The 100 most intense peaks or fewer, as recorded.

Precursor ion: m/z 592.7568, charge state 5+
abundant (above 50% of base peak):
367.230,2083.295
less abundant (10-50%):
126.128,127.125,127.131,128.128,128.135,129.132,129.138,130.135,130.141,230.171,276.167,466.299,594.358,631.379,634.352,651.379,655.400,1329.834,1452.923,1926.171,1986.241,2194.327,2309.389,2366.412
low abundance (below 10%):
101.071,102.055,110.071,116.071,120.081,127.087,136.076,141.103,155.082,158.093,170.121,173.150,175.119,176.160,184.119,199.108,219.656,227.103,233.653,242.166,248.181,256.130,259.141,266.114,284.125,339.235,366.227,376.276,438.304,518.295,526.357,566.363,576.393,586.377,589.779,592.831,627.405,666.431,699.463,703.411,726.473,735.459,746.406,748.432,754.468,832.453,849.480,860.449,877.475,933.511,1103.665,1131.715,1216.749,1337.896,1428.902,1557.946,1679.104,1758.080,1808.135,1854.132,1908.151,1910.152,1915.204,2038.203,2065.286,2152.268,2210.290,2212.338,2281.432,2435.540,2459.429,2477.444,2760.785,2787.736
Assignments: 175.12 y1, 276.17 y2, 518.30 y4, 631.38 y5, 746.41 y6, 1103.67 y7, 1216.75 y8, 1329.83 y9, 1428.90 y10, 1557.95 y11, 1915.20 y12, 1986.24 y13, 2083.30 y14, 2212.34 y15, 2309.39 y16, 2366.41 y17, 367.23 b1, 184.12 b1 2+, 466.30 b2, 233.65 b2 2+, 594.36 b3, 651.38 b4, 748.43 b5, 877.48 b6, 158.09 y1-NH3, 259.14 y2-NH3, 2065.29 y14-H2O, 2194.33 y15-H2O, 2477.44 y18-NH3, 634.35 b4-NH3, 860.45 b6-NH3, 339.24 a1, 438.30 a2, 566.36 a3, 849.48 a6, 127.09 internal GP-CO, 155.08 internal GP, 199.11 internal PE-CO, 227.10 internal PE, 266.11 internal GPE-H2O, 284.13 internal GPE, 526.36 internal PAK[TMT6plex], 586.38 internal K[TMT6plex]EV, 655.40 internal EPAK[TMT6plex], 699.46 internal K[TMT6plex]EVL, 754.47 internal PAK[TMT6plex]EV, 101.07 immonium Q, 102.06 immonium E, 110.07 immonium H, 230.17 cleaved tag, 126.13 reporter ion, 127.13 reporter ion, 127.13 reporter ion, 128.13 reporter ion, 128.14 reporter ion, 129.13 reporter ion, 129.14 reporter ion, 130.14 reporter ion, 130.14 reporter ion
Leading candidate: [TMT6plex]-HVQGPEPAK[TMT6plex]EVLLK[TMT6plex]DLLETR
Conf.: 0.99
Modifications: a TMT 6/10/11-plex tag on the N-terminus, a TMT 6/10/11-plex tag on K9 and a TMT 6/10/11-plex tag on K14
Calculated mass: 2958.7475 Da
Precursor error: +0.0 ppm
Explained intensity: 82%
Bonds covered: 18 of 19
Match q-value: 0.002
From protein: Cingulin (CGN, Q9P2M7)
Observed mass: 2958.748 Da
Stretches of unproven order: L17-E18

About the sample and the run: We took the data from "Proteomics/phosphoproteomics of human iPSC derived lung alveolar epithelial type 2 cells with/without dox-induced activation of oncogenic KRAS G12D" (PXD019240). Sampled organism(s): Homo sapiens. Experimental condition: strain: iPSC line with NKX2-1 GFP and SFTPC tdTomato reporters; material: iPSC-derived alveolar epithelial type 2 cells; genotype: doxycycline-inducible KRAS G12D in AAVS1; extract: whole proteome; tmt mix: doxycycline vs vehicle. The proteins had been digested by trypsin. What were the spectra measured on? Q Exactive HF-X. Where isotope peaks gave a fragment's charge, it was converted to its singly charged m/z.